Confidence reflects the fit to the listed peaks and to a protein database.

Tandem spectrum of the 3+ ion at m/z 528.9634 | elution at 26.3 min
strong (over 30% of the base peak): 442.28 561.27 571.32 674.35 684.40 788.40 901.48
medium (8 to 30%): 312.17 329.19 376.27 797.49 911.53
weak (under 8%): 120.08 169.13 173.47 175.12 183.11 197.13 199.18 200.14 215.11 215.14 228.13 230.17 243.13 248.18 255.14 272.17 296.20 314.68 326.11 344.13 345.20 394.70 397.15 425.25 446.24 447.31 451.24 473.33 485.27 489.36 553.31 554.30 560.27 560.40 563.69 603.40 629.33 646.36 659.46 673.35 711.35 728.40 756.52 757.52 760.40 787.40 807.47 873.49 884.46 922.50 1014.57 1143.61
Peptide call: (tmt)-DTDINLIEIGPR (confidence 99%)
Modified residues: a TMT 6/10/11-plex tag on the N-terminus
Calculated mass: 1583.8722 Da
Error: -2.4 ppm
Bond coverage: 11 of 11
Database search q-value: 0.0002
Protein match: Brix domain-containing protein (CTHT_0004820, G0RXZ3)
Position in protein: 226-237
Organism: Chaetomium thermophilum
Observed mass: 1583.868 Da
Peaks accounted for: 175.12 y1, 200.14 IN-CO internal, 215.14 IE-CO internal, 228.13 IN internal, 230.17 cleaved tag, 243.13 IE internal, 255.14 y2-NH3, 272.17 y2, 312.17 y3-NH3, 329.19 y3, 345.20 b1, 425.25 y4-NH3, 442.28 y4, 446.24 b2, 553.31 y5-H2O, 561.27 b3, 571.32 y5, 646.36 a4, 674.35 b4, 684.40 y6, 760.40 a5, 788.40 b5, 797.49 y7, 873.49 a6, 884.46 b6-NH3, 901.48 b6, 911.53 y8, 1014.57 b7, 1143.61 b8

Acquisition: The sample was prepared from Thermochaetoides thermophila. Protease used: trypsin. Fragmentation: HCD; instrument: Q Exactive Plus.